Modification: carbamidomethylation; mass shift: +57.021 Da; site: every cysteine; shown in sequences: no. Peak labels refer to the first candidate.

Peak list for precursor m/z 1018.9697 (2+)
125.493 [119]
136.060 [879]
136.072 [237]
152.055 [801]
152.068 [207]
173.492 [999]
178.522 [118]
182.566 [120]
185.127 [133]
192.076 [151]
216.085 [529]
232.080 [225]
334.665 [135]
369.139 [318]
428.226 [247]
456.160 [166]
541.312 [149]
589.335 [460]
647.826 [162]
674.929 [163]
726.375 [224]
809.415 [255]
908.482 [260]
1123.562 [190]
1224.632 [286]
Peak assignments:
b3-H2O	369.139
y11-H3PO4	1224.632
y8-H3PO4	908.482
y7-H3PO4	809.415
y3	428.226
y6	726.375
y10-H3PO4	1123.562
b4-H2O	456.160
y4	541.312
y1	185.127
ID: EEQSQITSQVT(ph)GQIGWR(+10)
Reliability: 95%
Precursor error: +0.4 ppm | Neutral mass: 2035.925 Da | Residues whose order the peaks leave open: E1-T11, G12-Q13, G15-W16

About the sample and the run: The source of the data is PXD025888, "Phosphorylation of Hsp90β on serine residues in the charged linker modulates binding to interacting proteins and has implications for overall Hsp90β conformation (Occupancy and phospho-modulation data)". Material from Homo sapiens was analysed. The measurements were made on Orbitrap Fusion.